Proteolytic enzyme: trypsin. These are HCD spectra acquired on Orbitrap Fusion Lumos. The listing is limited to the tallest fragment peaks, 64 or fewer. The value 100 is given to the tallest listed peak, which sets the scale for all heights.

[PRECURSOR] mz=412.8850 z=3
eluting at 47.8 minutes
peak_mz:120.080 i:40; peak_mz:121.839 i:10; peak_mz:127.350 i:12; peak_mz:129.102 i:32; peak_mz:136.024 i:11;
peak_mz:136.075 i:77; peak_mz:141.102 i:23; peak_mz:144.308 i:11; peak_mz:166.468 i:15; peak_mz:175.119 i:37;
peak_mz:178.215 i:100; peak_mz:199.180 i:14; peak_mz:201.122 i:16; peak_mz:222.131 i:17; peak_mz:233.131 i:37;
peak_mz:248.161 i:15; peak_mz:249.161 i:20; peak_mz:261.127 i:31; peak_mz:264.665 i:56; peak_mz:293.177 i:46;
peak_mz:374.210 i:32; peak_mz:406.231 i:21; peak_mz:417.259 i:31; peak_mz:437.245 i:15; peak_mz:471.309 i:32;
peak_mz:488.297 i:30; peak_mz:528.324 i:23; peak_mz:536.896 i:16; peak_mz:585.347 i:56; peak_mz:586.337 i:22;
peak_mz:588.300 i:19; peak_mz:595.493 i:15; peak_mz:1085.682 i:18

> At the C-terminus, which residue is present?
Arginine, R.

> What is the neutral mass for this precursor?
Take the m/z, subtract 1.00728, multiply what remains by 3, and you get 1235.633 Da.

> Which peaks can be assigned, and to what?
136.075 is Imm-Y, 175.119 is y1, 233.131 is a2, 261.127 is b2, 293.177 is y4²⁺, 374.210 is b3, 417.259 is y2, 488.297 is y3, 585.347 is y4, 588.300 is b5-CH4SO

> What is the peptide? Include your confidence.
M(+15.99)LIYDPAK(+114.04)R, confident

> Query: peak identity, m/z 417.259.
m/z 417.259 is due to y2, that is, the last 2 residues (KR), charge 1+.

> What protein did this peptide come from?
Cyclin-dependent kinase 1 (CDK1, P06493), residues 267 to 275.

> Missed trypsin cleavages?
No missed sites.

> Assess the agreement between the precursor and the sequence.
That is an error of -0.1 ppm, since the calculated m/z is 412.8850.